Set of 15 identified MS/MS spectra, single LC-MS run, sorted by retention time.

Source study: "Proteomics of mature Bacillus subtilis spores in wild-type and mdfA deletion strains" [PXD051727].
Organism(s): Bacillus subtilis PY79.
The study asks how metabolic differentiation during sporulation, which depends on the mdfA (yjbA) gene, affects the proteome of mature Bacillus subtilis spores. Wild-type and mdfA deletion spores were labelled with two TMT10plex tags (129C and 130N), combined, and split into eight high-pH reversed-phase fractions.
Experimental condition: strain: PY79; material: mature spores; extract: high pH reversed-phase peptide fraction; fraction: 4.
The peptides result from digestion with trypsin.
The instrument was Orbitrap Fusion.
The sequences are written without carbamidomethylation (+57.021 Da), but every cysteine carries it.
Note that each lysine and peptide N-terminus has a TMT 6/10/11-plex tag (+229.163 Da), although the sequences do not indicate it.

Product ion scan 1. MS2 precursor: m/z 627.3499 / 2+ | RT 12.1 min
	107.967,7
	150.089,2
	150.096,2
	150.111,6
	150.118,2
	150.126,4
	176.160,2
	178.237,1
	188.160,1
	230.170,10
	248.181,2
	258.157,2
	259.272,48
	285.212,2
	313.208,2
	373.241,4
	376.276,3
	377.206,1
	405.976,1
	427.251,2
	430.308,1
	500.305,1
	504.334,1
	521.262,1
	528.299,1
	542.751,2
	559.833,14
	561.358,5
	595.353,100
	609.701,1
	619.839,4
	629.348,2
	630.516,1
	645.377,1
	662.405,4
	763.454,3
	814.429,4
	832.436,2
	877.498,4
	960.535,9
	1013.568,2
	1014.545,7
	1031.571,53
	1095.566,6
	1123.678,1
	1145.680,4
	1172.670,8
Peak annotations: {"376.28": "y1 +K", "504.33": "y2 +Q", "561.36": "y3 +G", "662.41": "y4 +T", "763.45": "y5 +T", "877.50": "y6 +N", "377.21": "b1 +M[Oxidation]", "645.38": "y4-NH3", "427.25": "b2-CH4SO", "528.30": "b3-CH4SO", "629.35": "b4-CH4SO", "814.43": "b6-CH4SO", "595.35": "precursor-CH4SO^2+", "230.17": "intact tag"}
Suggested sequence: M[Oxidation]NTTGQK (highly likely, 90%)
Molecular formula: C46[13C]8H94N12[15N]2O17S
Mass error: +0.1 ppm
Protein's organism: Bacillus subtilis
Stretches of unproven order: none

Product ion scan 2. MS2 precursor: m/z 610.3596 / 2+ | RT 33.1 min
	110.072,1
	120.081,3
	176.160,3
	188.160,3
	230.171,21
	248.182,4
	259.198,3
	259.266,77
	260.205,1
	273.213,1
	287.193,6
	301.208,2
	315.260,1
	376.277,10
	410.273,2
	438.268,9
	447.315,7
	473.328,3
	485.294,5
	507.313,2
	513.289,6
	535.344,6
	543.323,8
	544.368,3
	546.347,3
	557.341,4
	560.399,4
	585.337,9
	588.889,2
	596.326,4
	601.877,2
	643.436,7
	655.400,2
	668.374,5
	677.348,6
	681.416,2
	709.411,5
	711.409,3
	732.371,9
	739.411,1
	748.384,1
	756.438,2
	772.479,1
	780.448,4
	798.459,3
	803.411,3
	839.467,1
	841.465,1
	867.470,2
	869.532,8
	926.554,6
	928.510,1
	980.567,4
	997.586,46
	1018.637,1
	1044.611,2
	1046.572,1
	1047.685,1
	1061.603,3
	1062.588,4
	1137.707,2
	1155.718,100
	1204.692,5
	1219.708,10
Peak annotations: {"376.28": "y1 +K", "447.32": "y2 +A", "560.40": "y3 +L", "287.19": "b1 +G", "513.29": "b3 +PE", "643.44": "y4-CH4SO", "772.48": "y5-CH4SO", "869.53": "y6-CH4SO", "596.33": "b4-CH4SO", "709.41": "b5-CH4SO", "780.45": "b6-CH4SO", "259.20": "a1", "485.29": "a3", "230.17": "intact tag"}
Suggested sequence: GPEM[Oxidation]LAK (highly likely, 90%)
Molecular formula: C48[13C]8H96N10[15N]2O15S
Mass error: -0.1 ppm
Protein's organism: Bacillus subtilis
Stretches of unproven order: P2-E3

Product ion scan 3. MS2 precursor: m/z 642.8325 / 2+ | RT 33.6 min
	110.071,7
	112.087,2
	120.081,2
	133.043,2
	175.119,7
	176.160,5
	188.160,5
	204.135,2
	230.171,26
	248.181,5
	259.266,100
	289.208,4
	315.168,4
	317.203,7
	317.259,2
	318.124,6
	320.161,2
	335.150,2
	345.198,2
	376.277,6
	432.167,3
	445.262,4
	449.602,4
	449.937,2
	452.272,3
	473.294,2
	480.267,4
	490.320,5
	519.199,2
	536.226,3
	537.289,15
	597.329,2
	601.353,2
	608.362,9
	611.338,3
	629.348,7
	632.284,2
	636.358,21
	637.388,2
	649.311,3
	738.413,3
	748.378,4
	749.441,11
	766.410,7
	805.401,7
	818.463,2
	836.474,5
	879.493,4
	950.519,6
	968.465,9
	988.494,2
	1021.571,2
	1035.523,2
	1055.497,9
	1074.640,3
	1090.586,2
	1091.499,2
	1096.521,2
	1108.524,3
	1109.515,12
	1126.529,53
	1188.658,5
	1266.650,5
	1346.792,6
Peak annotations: {"175.12": "y1 +R", "335.15": "y2 +C", "536.23": "y4 +SN", "649.31": "y5 +L", "748.38": "y6 +V", "805.40": "y7 +G", "968.47": "y8 +Y", "317.20": "b1 +S", "480.27": "b2 +Y", "537.29": "b3 +G", "636.36": "b4 +V", "749.44": "b5 +L", "836.47": "b6 +S", "950.52": "b7 +N", "318.12": "y2-NH3", "432.17": "y3-NH3", "519.20": "y4-NH3", "632.28": "y5-NH3", "818.46": "b6-H2O", "289.21": "a1", "452.27": "a2", "608.36": "a4", "315.17": "internal LSN", "320.16": "internal YGV", "112.09": "immonium R-NH3", "133.04": "immonium C(cam)", "230.17": "intact tag"}
Suggested sequence: SYGVLSNCR (almost certain, 99%)
Molecular formula: C51[13C]4H90N15[15N]O17S
Mass error: +0.7 ppm
Protein's organism: Bacillus subtilis
Stretches of unproven order: none

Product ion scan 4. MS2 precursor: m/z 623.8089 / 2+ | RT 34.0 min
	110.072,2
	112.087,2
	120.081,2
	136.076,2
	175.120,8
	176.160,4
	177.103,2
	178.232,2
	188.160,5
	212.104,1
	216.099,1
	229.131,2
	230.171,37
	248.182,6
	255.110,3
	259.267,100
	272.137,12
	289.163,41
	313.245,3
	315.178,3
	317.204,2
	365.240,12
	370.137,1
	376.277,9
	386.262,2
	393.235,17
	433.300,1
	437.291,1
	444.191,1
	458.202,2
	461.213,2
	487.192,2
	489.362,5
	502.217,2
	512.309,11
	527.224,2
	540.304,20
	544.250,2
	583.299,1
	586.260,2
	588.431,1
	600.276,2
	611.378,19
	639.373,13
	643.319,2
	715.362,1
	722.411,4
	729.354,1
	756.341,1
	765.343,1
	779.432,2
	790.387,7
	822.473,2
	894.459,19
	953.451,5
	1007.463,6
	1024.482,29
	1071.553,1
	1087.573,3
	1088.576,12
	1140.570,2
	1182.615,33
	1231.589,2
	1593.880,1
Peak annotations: {"175.12": "y1 +R", "289.16": "y2 +N", "461.21": "y4 +GD", "393.24": "b1 +Y", "540.30": "b2 +F", "639.37": "b3 +V", "272.14": "y2-NH3", "444.19": "y4-NH3", "544.25": "y5-CH4SO", "643.32": "y6-CH4SO", "790.39": "y7-CH4SO", "722.41": "b4-CH4SO", "779.43": "b5-CH4SO", "894.46": "b6-CH4SO", "365.24": "a1", "512.31": "a2", "611.38": "a3", "112.09": "immonium R-NH3", "120.08": "immonium F", "136.08": "immonium Y", "230.17": "intact tag"}
Suggested sequence: YFVM[Oxidation]GDNR (almost certain, 99%)
Molecular formula: C52[13C]4H84N13[15N]O16S
Mass error: +1.4 ppm
Stretches of unproven order: G5-D6

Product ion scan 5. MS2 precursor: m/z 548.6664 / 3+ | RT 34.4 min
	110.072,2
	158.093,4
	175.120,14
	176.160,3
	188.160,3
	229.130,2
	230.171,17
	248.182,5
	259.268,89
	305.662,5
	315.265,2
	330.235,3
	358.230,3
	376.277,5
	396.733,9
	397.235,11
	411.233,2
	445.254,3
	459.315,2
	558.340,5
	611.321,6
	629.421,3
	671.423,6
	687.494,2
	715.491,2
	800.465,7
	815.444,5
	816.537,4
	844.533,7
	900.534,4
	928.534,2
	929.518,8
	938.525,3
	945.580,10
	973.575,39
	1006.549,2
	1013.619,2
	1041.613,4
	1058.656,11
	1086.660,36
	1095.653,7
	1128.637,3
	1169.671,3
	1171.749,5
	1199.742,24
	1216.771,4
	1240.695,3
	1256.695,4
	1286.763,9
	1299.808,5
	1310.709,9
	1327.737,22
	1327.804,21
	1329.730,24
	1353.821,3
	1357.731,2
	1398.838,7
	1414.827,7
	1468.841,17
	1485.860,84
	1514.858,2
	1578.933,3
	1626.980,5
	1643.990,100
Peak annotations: {"175.12": "y1 +R", "445.25": "y4 +QAA", "558.34": "y5 +I", "671.42": "y6 +I", "800.47": "y7 +E", "1286.76": "y9 +KE", "358.23": "b1 +Q", "715.49": "b2 +K", "844.53": "b3 +E", "973.58": "b4 +E", "1086.66": "b5 +I", "1199.74": "b6 +I", "1327.80": "b7 +Q", "1398.84": "b8 +A", "158.09": "y1-NH3", "229.13": "y2-NH3", "330.24": "a1", "687.49": "a2", "816.54": "a3", "945.58": "a4", "1171.75": "a6", "1299.81": "a7", "1643.99": "precursor", "230.17": "intact tag"}
Suggested sequence: QKEEIIQAAR (almost certain, 99%)
Molecular formula: C66[13C]8H128N18[15N]2O21
Mass error: +0.1 ppm
Protein's organism: Bacillus subtilis
Stretches of unproven order: none

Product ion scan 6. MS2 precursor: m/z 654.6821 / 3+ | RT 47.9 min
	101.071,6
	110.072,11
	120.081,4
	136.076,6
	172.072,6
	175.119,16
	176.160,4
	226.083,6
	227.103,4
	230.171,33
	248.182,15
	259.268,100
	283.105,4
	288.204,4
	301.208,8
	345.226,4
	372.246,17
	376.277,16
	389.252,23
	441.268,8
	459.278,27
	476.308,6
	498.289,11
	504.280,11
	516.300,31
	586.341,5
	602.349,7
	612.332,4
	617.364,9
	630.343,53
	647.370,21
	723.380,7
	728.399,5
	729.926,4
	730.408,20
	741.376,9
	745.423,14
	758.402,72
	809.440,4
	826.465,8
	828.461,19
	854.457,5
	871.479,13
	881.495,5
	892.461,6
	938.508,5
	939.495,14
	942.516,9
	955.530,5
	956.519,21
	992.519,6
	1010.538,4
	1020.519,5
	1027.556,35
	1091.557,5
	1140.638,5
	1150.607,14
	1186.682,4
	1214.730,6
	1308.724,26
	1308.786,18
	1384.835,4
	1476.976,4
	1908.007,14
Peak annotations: {"175.12": "y1 +R", "288.20": "y2 +L", "389.25": "y3 +T", "504.28": "y4 +D", "617.36": "y5 +L", "745.42": "y6 +Q", "892.46": "y7 +M[Oxidation]", "1020.52": "y8 +Q", "1091.56": "y9 +A", "301.21": "b1 +A", "372.25": "b2 +A", "459.28": "b3 +S", "516.30": "b4 +G", "630.34": "b5 +N", "758.40": "b6 +Q", "871.48": "b7 +L", "942.52": "b8 +A", "728.40": "y6-NH3", "828.46": "y7-CH4SO", "956.52": "y8-CH4SO", "1027.56": "y9-CH4SO", "1140.64": "y10-CH4SO", "441.27": "b3-H2O", "498.29": "b4-H2O", "612.33": "b5-H2O", "741.38": "b6-NH3", "854.46": "b7-NH3", "602.35": "a5", "730.41": "a6", "172.07": "internal GN", "101.07": "immonium Q", "230.17": "intact tag"}
Suggested sequence: AASGNQLAQM[Oxidation]QLDTLR (almost certain, 99%)
Molecular formula: C78[13C]4H141N24[15N]O28S
Mass error: +2.1 ppm
Protein's organism: Bacillus subtilis
Stretches of unproven order: none

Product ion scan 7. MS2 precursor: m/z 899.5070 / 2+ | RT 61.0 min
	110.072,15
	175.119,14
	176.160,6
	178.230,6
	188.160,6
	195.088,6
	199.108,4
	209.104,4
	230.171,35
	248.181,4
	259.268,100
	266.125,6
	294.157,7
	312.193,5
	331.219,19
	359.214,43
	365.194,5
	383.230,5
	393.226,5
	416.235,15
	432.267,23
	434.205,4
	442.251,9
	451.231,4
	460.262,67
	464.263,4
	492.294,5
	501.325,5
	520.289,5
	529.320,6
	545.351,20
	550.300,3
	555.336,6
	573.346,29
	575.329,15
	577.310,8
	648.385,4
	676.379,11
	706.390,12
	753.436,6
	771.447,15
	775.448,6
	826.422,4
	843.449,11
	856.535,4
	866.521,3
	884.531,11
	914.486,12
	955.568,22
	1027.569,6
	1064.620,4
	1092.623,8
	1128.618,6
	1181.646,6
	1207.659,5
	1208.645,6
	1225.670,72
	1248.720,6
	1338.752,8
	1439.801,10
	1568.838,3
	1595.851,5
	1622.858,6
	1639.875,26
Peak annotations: {"175.12": "y1 +R", "451.23": "y3 +FE", "550.30": "y4 +V", "706.39": "y6 +GV", "843.45": "y7 +H", "914.49": "y8 +A", "1027.57": "y9 +I", "1128.62": "y10 +T", "1225.67": "y11 +P", "1338.75": "y12 +I", "1439.80": "y13 +T", "359.21": "b1 +E", "460.26": "b2 +T", "573.35": "b3 +I", "771.45": "b5 +PT", "884.53": "b6 +I", "955.57": "b7 +A", "1092.62": "b8 +H", "575.33": "b9^2+ +G", "1248.72": "b10 +V", "434.21": "y3-NH3", "826.42": "y7-NH3", "1207.66": "y11-H2O", "1208.65": "y11-NH3", "442.25": "b2-H2O", "555.34": "b3-H2O", "753.44": "b5-H2O", "866.52": "b6-H2O", "331.22": "a1", "432.27": "a2", "545.35": "a3", "856.54": "a6", "195.09": "internal HG", "199.11": "internal PT", "209.10": "internal AH", "266.13": "internal AHG", "294.16": "internal HGV", "312.19": "internal TIP", "365.19": "internal AHGV", "383.23": "internal PTIA", "393.23": "internal HGVV", "520.29": "internal PTIAH", "577.31": "internal PTIAHG", "110.07": "immonium H", "230.17": "intact tag"}
Suggested sequence: ETIPTIAHGVVFER (almost certain, 99%)
Molecular formula: C79[13C]4H133N20[15N]O23
Mass error: +0.4 ppm
Protein's organism: Bacillus subtilis
Stretches of unproven order: F12-E13

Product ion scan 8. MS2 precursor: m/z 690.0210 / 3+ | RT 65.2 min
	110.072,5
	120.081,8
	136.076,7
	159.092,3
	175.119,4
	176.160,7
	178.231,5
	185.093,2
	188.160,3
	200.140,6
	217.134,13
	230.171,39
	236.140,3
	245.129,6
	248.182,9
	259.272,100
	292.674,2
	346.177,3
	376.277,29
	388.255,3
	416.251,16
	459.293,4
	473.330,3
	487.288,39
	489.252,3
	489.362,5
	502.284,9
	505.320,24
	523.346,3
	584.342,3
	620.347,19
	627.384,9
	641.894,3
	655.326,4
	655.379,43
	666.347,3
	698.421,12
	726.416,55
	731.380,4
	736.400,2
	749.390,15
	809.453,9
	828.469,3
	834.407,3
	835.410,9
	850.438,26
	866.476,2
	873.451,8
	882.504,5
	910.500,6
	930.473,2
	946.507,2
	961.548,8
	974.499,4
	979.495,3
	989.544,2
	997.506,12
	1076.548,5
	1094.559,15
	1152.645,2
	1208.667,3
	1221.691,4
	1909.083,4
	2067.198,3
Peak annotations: {"376.28": "y1 +K", "505.32": "y2 +E", "620.35": "y3 +D", "749.39": "y4 +E", "850.44": "y5 +T", "997.51": "y6 +F", "1094.56": "y7 +P", "416.25": "b1 +W", "487.29": "b2 +A", "584.34": "b3 +P", "655.38": "b4 +A", "726.42": "b5 +A", "873.45": "b6 +M[Oxidation]", "974.50": "b7 +T", "731.38": "y4-H2O", "979.50": "y6-H2O", "1076.55": "y7-H2O", "809.45": "b6-CH4SO", "910.50": "b7-CH4SO", "388.26": "a1", "459.29": "a2", "627.38": "a4", "698.42": "a5", "946.51": "a7", "217.13": "internal PF-CO", "245.13": "internal PF", "346.18": "internal TPF", "120.08": "immonium F", "159.09": "immonium W", "230.17": "intact tag"}
Suggested sequence: WAPAAM[Oxidation]TPFTEDEK (almost certain, 99%)
Molecular formula: C88[13C]8H144N18[15N]2O28S
Mass error: +1.1 ppm
Protein's organism: Bacillus subtilis
Stretches of unproven order: none

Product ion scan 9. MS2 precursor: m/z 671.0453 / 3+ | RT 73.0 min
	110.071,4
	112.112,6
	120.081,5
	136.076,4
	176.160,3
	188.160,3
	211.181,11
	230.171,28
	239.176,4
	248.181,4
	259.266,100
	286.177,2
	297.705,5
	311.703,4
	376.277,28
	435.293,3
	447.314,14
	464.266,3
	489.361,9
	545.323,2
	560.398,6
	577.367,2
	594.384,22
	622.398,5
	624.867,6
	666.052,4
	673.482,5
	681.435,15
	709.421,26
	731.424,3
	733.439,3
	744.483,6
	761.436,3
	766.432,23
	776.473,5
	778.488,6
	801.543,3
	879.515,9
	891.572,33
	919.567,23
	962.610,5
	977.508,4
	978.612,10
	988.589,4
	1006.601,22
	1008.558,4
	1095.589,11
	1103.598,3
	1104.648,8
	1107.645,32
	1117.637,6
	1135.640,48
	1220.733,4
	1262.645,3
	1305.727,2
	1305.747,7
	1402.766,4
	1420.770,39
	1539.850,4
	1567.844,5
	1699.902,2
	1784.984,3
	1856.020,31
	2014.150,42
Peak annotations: {"376.28": "y1 +K", "489.36": "y2 +L", "1567.84": "y12", "731.42": "b5", "977.51": "b7 +M[Oxidation]V", "1420.77": "y11-H2O", "120.08": "immonium F", "230.17": "intact tag"}
Suggested sequence: TIESAM[Oxidation]VPTEAFLK (highly likely, 90%)
Molecular formula: C85[13C]8H153N17[15N]2O27S
Mass error: +1.4 ppm
Protein's organism: Bacillus subtilis
Stretches of unproven order: T1-I2, E3-A5, M6-V7, P8-F12

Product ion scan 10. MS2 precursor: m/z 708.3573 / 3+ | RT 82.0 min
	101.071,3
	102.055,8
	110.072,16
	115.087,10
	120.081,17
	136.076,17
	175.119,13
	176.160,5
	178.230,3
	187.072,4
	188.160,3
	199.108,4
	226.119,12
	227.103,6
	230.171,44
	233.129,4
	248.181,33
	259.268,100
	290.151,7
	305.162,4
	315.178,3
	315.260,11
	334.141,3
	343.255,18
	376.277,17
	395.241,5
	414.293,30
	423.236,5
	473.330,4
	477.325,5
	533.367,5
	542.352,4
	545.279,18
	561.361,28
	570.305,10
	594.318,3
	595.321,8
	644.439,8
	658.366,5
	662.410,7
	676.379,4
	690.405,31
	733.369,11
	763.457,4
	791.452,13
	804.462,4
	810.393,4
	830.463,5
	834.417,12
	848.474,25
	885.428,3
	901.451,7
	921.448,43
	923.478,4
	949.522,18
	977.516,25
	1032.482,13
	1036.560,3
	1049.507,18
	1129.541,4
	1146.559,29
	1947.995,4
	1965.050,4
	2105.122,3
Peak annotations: {"175.12": "y1 +R", "423.24": "y3 +TF", "570.31": "y4 +F", "733.37": "y5 +Y", "834.42": "y6 +T", "921.45": "y7 +S", "1049.51": "y8 +Q", "1146.56": "y9 +P", "343.26": "b1 +I", "414.29": "b2 +A", "561.36": "b3 +F", "690.41": "b4 +E", "791.45": "b5 +T", "848.47": "b6 +G", "977.52": "b7 +E", "305.16": "y2-NH3", "1032.48": "y8-NH3", "1129.54": "y9-NH3", "830.46": "b6-H2O", "315.26": "a1", "533.37": "a3", "662.41": "a4", "763.46": "a5", "949.52": "a7", "187.07": "internal GE", "199.11": "internal EP-CO", "226.12": "internal PQ", "227.10": "internal EP", "101.07": "immonium Q", "102.06": "immonium E", "120.08": "immonium F", "136.08": "immonium Y", "230.17": "intact tag"}
Suggested sequence: IAFETGEPQSTYFTFR (almost certain, 99%)
Molecular formula: C96[13C]4H144N21[15N]O29
Mass error: -3.5 ppm
Protein's organism: Bacillus subtilis
Stretches of unproven order: T14-F15

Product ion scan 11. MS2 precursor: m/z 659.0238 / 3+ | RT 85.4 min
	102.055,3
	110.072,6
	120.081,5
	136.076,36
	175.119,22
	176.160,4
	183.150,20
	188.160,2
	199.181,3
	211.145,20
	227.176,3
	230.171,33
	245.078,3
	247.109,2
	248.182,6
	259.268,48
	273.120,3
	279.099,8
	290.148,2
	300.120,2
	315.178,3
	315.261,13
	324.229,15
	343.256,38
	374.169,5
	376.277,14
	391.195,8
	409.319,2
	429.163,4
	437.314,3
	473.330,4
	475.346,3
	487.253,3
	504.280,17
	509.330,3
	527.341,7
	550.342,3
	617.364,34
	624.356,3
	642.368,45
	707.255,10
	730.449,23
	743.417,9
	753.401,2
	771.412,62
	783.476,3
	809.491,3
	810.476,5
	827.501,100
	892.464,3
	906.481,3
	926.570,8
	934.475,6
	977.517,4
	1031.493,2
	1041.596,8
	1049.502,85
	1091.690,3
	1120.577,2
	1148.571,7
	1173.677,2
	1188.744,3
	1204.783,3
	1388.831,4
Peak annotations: {"175.12": "y1 +R", "290.15": "y2 +D", "391.20": "y3 +T", "504.28": "y4 +I", "617.36": "y5 +L", "730.45": "y6 +L", "827.50": "y7 +P", "926.57": "y8 +V", "1041.60": "y9 +D", "343.26": "b1 +L", "527.34": "b3 +PS", "642.37": "b4 +D", "771.41": "b5 +E", "934.48": "b6 +Y", "1049.50": "b7 +D", "1148.57": "b8 +V", "273.12": "y2-NH3", "374.17": "y3-NH3", "487.25": "y4-NH3", "809.49": "y7-H2O", "810.48": "y7-NH3", "509.33": "b3-H2O", "624.36": "b4-H2O", "753.40": "b5-H2O", "1031.49": "b7-H2O", "315.26": "a1", "743.42": "a5", "906.48": "a6", "1120.58": "a8", "183.15": "internal PL-CO", "199.18": "internal LL-CO", "211.15": "internal PL", "227.18": "internal LL", "245.08": "internal DE", "279.10": "internal YD", "300.12": "internal PSD", "324.23": "internal PLL", "429.16": "internal PSDE", "437.31": "internal PLLI", "707.26": "internal PSDEYD", "102.06": "immonium E", "136.08": "immonium Y", "230.17": "intact tag"}
Suggested sequence: LPSDEYDVPLLITDR (almost certain, 99%)
Molecular formula: C86[13C]4H144N19[15N]O29
Mass error: -0.9 ppm
Protein's organism: Bacillus subtilis
Stretches of unproven order: P2-S3

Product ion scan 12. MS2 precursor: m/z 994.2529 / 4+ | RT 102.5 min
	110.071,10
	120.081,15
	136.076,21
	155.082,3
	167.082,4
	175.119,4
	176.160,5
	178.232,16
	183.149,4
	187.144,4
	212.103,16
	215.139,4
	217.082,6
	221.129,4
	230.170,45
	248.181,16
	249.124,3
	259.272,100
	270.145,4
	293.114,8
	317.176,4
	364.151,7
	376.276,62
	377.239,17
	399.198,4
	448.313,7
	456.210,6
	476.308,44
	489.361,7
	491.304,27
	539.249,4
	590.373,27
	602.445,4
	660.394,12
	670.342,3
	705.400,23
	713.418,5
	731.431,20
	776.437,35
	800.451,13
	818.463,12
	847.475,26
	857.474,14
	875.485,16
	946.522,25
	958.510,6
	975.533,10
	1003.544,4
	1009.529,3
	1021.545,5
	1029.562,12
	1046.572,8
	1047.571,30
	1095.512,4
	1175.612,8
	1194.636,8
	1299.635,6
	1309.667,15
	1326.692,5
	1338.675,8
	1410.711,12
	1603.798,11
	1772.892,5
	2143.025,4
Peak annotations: {"376.28": "y1 +K", "491.30": "y2 +D", "590.37": "y3 +V", "705.40": "y4 +D", "776.44": "y5 +A", "847.48": "y6 +A", "975.53": "y7 +Q", "1046.57": "y8 +A", "1175.61": "y9 +E", "1338.68": "y10 +Y", "377.24": "b1 +F", "476.31": "b2 +V", "660.39": "b4 +PS", "731.43": "b5 +A", "818.46": "b6 +S", "875.49": "b7 +G", "946.52": "b8 +A", "1047.57": "b9 +T", "1194.64": "b10 +F", "1309.67": "b11 +D", "1410.71": "b12 +T", "958.51": "y7-NH3", "713.42": "b5-H2O", "800.45": "b6-H2O", "857.47": "b7-H2O", "1029.56": "b9-H2O", "1603.80": "b14-H2O", "448.31": "a2", "187.14": "internal TL-CO", "212.10": "internal PN", "215.14": "internal TL", "217.08": "internal DT", "221.13": "internal TF-CO", "249.12": "internal TF", "270.15": "internal PAT", "293.11": "internal YE", "364.15": "internal TFD", "456.21": "internal PATGE", "120.08": "immonium F", "136.08": "immonium Y", "230.17": "intact tag"}
Suggested sequence: FVPSASGATFDTPNPATGETLMTLYEAQAADVDK (almost certain, 99%)
Molecular formula: C170[13C]8H275N39[15N]2O59S
Mass error: +2.9 ppm
Protein's organism: Bacillus subtilis
Stretches of unproven order: P3-S4, P13-L24

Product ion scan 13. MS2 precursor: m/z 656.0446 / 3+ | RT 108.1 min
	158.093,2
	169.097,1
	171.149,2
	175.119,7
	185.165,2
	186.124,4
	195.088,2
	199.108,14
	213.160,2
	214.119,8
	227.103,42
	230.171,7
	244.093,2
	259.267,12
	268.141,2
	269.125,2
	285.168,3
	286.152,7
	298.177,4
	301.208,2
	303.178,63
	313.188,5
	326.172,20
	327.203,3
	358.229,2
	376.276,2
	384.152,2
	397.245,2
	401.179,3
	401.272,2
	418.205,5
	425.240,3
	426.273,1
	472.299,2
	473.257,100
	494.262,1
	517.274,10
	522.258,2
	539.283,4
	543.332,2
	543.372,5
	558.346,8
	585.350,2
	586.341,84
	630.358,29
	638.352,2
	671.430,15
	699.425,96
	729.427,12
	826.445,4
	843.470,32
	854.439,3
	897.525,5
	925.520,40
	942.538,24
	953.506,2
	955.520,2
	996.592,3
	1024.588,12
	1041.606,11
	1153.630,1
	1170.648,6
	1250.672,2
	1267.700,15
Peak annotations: {"175.12": "y1 +R", "303.18": "y2 +Q", "418.21": "y3 +D", "517.27": "y4 +V", "630.36": "y5 +L", "729.43": "y6 +V", "843.47": "y7 +N", "942.54": "y8 +V", "1041.61": "y9 +V", "1170.65": "y10 +E", "1267.70": "y11 +P", "301.21": "b1 +A", "358.23": "b2 +G", "473.26": "b3 +D", "586.34": "b4 +I", "699.43": "b5 +I", "925.52": "b7 +PE", "1024.59": "b8 +V", "158.09": "y1-NH3", "285.17": "y2-H2O", "286.15": "y2-NH3", "401.18": "y3-NH3", "826.45": "y7-NH3", "1153.63": "y10-NH3", "1250.67": "y11-NH3", "558.35": "a4", "671.43": "a5", "897.53": "a7", "996.59": "a8", "185.17": "internal VL-CO", "186.12": "internal VN-CO", "199.11": "internal PE-CO", "213.16": "internal VL", "214.12": "internal VN", "227.10": "internal PE", "244.09": "internal DQ", "313.19": "internal VVN", "326.17": "internal PEV", "327.20": "internal NVL", "425.24": "internal PEVV", "426.27": "internal VNVL", "539.28": "internal PEVVN", "638.35": "internal PEVVNV", "230.17": "intact tag"}
Suggested sequence: AGDIIPEVVNVLVDQR (almost certain, 99%)
Molecular formula: C84[13C]4H149N22[15N]O27
Mass error: +1.1 ppm
Protein's organism: Bacillus subtilis
Stretches of unproven order: none

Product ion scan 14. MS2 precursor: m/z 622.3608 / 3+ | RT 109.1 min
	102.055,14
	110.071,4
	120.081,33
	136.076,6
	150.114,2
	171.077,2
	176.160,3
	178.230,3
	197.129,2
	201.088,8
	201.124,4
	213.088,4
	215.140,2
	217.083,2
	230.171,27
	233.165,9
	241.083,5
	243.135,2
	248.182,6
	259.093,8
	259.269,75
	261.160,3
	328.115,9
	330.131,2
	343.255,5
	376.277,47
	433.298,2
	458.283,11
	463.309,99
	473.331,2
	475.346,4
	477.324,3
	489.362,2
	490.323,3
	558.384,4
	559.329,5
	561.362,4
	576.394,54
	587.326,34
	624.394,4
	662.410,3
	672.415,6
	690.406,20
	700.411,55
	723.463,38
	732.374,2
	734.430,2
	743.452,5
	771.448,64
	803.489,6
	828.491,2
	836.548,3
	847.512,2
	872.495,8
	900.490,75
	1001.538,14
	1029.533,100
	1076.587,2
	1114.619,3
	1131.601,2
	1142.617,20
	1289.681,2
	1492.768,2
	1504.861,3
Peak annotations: {"376.28": "y1 +K", "463.31": "y2 +S", "576.39": "y3 +I", "723.46": "y4 +F", "836.55": "y5 +L", "343.26": "b1 +L", "458.28": "b2 +D", "587.33": "b3 +E", "700.41": "b4 +L", "771.45": "b5 +A", "900.49": "b6 +E", "1029.53": "b7 +E", "1142.62": "b8 +L", "1289.68": "b9 +F", "558.38": "y3-H2O", "559.33": "a3", "672.42": "a4", "743.45": "a5", "872.50": "a6", "1001.54": "a7", "1114.62": "a8", "201.09": "internal AE", "201.12": "internal IS", "215.14": "internal EL-CO", "233.17": "internal LF-CO", "241.08": "internal EE-H2O", "243.14": "internal EL", "259.09": "internal EE", "261.16": "internal LF", "330.13": "internal AEE", "102.06": "immonium E", "120.08": "immonium F", "230.17": "intact tag"}
Suggested sequence: LDELAEELFISK (almost certain, 99%)
Molecular formula: C80[13C]8H143N15[15N]2O26
Mass error: +0.3 ppm
Protein's organism: Bacillus subtilis
Stretches of unproven order: none

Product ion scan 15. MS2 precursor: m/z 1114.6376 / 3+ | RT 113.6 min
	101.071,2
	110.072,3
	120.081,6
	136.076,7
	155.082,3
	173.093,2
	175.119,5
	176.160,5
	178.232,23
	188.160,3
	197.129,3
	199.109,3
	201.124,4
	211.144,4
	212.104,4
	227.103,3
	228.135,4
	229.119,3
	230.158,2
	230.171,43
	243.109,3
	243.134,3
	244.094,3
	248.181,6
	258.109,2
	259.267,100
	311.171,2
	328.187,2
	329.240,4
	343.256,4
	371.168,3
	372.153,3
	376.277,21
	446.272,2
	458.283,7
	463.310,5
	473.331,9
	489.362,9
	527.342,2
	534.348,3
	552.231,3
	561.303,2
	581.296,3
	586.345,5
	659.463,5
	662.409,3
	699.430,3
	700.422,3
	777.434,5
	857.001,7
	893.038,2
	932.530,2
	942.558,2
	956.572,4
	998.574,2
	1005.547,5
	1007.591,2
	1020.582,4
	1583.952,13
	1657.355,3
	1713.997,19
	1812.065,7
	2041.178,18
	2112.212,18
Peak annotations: {"376.28": "y1 +K", "463.31": "y2 +S", "534.35": "y3 +A", "662.41": "y4 +Q", "777.43": "y5 +D", "1005.55": "y7 +VE", "343.26": "b1 +L", "458.28": "b2 +D", "586.35": "b3 +Q", "699.43": "b4 +I", "998.57": "b7 +LEG", "1583.95": "b10 +KLD", "857.00": "b11^2+ +E", "1812.07": "b12 +V", "1020.58": "b14^2+ +VE", "328.19": "internal EVV", "101.07": "immonium Q", "230.17": "intact tag"}
Suggested sequence: LDQILEGKLDEVVEALIVEDQASK (almost certain, 99%)
Molecular formula: C140[13C]12H256N31[15N]3O48
Mass error: -1.2 ppm
Protein's organism: Bacillus subtilis
Stretches of unproven order: L5-G7, K8-D10, V13-E14, A15-I17, V18-E19